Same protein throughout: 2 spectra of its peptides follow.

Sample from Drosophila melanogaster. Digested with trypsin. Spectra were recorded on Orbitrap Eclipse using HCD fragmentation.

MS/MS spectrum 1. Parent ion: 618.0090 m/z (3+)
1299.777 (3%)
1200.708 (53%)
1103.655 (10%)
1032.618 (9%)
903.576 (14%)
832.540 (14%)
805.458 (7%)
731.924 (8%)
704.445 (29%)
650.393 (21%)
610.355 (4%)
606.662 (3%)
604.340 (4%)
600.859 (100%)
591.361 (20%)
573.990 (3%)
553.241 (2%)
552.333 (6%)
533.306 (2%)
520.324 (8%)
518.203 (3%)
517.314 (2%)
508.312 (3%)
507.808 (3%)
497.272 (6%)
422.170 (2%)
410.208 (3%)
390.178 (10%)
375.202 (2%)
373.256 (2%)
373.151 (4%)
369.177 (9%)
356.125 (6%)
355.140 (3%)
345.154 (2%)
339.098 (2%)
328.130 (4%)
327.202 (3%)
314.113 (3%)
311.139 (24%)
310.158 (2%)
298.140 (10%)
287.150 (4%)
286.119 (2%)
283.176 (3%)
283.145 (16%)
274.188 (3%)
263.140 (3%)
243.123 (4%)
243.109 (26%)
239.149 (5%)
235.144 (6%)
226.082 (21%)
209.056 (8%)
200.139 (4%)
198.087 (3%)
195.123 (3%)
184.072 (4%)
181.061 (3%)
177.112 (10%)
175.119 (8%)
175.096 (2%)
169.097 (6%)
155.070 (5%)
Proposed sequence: NQFYVPAEAKLAFVVR
Certainty: near certain, 99%
Fragment ions:
169.097: int. PA
175.119: y1
200.139: int. AK
226.082: b2-NH3
235.144: int. YV-CO
243.109: b2
263.140: int. YV
274.188: y2
283.145: int. FY-CO
298.140: int. PAE
311.139: int. FY
369.177: int. PAEA
373.151: b3-NH3
373.256: y3
390.178: b3
410.208: int. FYV
497.272: int. PAEAK
507.808: y9-H2O²⁺
508.312: y9-H2O²⁺+i
520.324: y4
552.333: y10²⁺
553.241: b4
591.361: y5
600.859: y11²⁺
610.355: int. PAEAKL
650.393: y12²⁺
704.445: y6
731.924: y13²⁺
805.458: y14²⁺
832.540: y7
903.576: y8
1032.618: y9
1103.655: y10
1200.708: y11
1299.777: y12

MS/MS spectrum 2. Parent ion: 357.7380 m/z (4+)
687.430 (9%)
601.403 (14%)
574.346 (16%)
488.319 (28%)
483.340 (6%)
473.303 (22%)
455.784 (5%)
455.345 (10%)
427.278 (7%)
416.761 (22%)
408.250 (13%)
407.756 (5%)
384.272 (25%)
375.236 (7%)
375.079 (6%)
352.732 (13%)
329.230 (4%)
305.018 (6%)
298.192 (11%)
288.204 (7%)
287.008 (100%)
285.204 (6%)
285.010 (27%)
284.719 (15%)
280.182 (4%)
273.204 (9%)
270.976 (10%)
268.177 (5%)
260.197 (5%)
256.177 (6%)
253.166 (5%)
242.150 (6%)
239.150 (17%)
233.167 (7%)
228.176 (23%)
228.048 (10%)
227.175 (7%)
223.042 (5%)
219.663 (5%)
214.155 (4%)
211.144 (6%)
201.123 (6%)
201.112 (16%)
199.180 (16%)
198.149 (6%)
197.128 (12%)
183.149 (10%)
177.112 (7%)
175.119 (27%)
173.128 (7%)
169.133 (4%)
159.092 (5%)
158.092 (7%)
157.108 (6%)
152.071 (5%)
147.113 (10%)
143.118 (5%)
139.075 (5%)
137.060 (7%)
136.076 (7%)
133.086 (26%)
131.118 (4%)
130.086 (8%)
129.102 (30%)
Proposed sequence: VRKVLQLFRLR
Certainty: near certain, 99%
Fragment ions:
157.108: y1-H2O
158.092: y1-NH3
175.119: y1
233.167: b4-H2O²⁺
239.150: b2-NH3
256.177: b2
288.204: y2
352.732: y5²⁺
384.272: b3
408.250: y6-NH3²⁺
416.761: y6²⁺
427.278: y3-NH3
455.345: a4
473.303: y7²⁺
483.340: b4
574.346: y4-NH3
687.430: y5-NH3

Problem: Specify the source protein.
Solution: Large ribosomal subunit protein uL30 (RpL7, P32100).

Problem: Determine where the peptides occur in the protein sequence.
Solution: NQFYVPAEAKLAFVVR (82-97), VRKVLQLFRLR (108-118).

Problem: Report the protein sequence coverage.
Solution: Residues covered: 27; residues in the protein: 252; coverage: 11%.